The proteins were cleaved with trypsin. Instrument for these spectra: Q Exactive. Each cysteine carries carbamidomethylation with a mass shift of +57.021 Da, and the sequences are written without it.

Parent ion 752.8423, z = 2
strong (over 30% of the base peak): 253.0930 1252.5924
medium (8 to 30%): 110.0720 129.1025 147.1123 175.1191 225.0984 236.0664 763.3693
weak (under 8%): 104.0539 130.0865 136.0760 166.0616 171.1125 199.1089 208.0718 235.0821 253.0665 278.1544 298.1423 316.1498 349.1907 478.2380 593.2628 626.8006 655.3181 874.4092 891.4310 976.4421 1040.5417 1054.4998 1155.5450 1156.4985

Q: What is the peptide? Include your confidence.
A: DHPTYQGLDEAMK
Estimated confidence: high

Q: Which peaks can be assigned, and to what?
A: 104.0539 Imm-M | 110.0720 Imm-H | 129.1025 y1-H2O | 130.0865 y1-NH3 | 136.0760 Imm-Y | 147.1123 y1 | 171.1125 GL internal | 199.1089 PT internal | 225.0984 a2 | 235.0821 b2-H2O | 253.0930 b2 | 278.1544 y2 | 349.1907 y3 | 478.2380 y4 | 593.2628 y5 | 626.8006 y11++ | 763.3693 y7 | 874.4092 y8-NH3 | 891.4310 y8 | 1054.4998 y9 | 1155.5450 y10 | 1156.4985 b10 | 1252.5924 y11

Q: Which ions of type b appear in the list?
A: b2 and b10.

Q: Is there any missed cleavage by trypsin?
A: No missed cleavages.

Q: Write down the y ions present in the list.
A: y1, y2, y3, y4, y5, y7, y8, y9, y10 and y11.